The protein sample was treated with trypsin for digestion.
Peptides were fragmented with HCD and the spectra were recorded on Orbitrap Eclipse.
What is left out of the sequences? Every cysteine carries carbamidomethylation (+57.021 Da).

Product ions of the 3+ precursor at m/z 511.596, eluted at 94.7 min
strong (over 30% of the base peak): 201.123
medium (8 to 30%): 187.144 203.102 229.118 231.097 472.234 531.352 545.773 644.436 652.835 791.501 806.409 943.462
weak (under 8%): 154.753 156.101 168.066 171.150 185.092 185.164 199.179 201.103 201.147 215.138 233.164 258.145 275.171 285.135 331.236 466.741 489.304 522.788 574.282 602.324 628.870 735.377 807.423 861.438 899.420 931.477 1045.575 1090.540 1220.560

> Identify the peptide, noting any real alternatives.
1. DITLFHAMDTLQK: high

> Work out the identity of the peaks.
m/z 187.144: internal IT-CO
m/z 201.123: a2
m/z 215.138: internal IT
m/z 229.118: b2
m/z 258.145: y2-NH3
m/z 275.171: y2
m/z 285.135: internal FH
m/z 472.234: y8++
m/z 489.304: y4
m/z 545.773: y9++
m/z 602.324: y10++
m/z 652.835: y11++
m/z 735.377: y6
m/z 806.409: y7
m/z 943.462: y8
m/z 1090.540: y9

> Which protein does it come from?
Metastasis-associated gene family, member 2 (Mta2, A0A061I8L9), residues 228 to 240.

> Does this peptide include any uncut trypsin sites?
Missed sites: 0.

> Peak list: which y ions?
y2, y4, y6, y7, y8, y9, y10 and y11.